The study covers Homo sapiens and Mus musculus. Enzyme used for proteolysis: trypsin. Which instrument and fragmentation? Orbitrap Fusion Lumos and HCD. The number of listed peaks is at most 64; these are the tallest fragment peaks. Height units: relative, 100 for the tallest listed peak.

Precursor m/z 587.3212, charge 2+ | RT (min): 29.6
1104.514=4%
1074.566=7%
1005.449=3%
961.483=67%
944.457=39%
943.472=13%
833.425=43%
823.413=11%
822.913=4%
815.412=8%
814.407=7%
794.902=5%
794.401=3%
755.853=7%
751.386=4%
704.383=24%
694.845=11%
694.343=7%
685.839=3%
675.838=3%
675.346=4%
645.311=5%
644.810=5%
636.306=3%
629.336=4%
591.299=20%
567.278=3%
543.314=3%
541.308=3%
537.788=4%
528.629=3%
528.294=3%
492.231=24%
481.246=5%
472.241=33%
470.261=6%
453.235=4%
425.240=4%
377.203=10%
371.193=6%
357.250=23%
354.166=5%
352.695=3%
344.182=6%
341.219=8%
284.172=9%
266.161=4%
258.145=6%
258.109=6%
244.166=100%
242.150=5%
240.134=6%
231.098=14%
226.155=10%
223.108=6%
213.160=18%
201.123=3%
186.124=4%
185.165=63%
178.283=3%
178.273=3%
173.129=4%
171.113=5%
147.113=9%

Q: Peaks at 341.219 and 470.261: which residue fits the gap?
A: The residue mass of glutamate (E) is 129.043, which matches the gap of 129.042.

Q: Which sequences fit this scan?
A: VIQELVDTEK (confidence 0.99)

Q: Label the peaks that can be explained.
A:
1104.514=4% [unknown]
1074.566=7% [y9]
1005.449=3% [unknown]
961.483=67% [y8]
944.457=39% [y8-NH3]
943.472=13% [y8-H2O]
833.425=43% [y7]
823.413=11% [unknown]
822.913=4% [unknown]
815.412=8% [y7-H2O]
814.407=7% [unknown]
794.902=5% [unknown]
794.401=3% [unknown]
755.853=7% [unknown]
751.386=4% [unknown]
704.383=24% [y6]
694.845=11% [unknown]
694.343=7% [unknown]
685.839=3% [unknown]
675.838=3% [unknown]
675.346=4% [unknown]
645.311=5% [unknown]
644.810=5% [unknown]
636.306=3% [unknown]
629.336=4% [unknown]
591.299=20% [y5]
567.278=3% [unknown]
543.314=3% [unknown]
541.308=3% [unknown]
537.788=4% [y9++]
528.629=3% [unknown]
528.294=3% [unknown]
492.231=24% [y4]
481.246=5% [y8++]
472.241=33% [y8-H2O++]
470.261=6% [b4]
453.235=4% [b4-NH3]
425.240=4% [unknown]
377.203=10% [y3]
371.193=6% [IQE internal]
357.250=23% [unknown]
354.166=5% [unknown]
352.695=3% [y6++]
344.182=6% [y6-NH3++]
341.219=8% [b3]
284.172=9% [unknown]
266.161=4% [unknown]
258.145=6% [y2-H2O]
258.109=6% [QE internal]
244.166=100% [unknown]
242.150=5% [IQ internal]
240.134=6% [unknown]
231.098=14% [TE internal]
226.155=10% [unknown]
223.108=6% [unknown]
213.160=18% [b2]
201.123=3% [unknown]
186.124=4% [unknown]
185.165=63% [a2]
178.283=3% [unknown]
178.273=3% [unknown]
173.129=4% [unknown]
171.113=5% [unknown]
147.113=9% [y1]

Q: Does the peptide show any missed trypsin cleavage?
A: No missed cleavages.

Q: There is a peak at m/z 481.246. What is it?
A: m/z 481.246, ion y8++, the last 8 residues (QELVDTEK), charge 2+.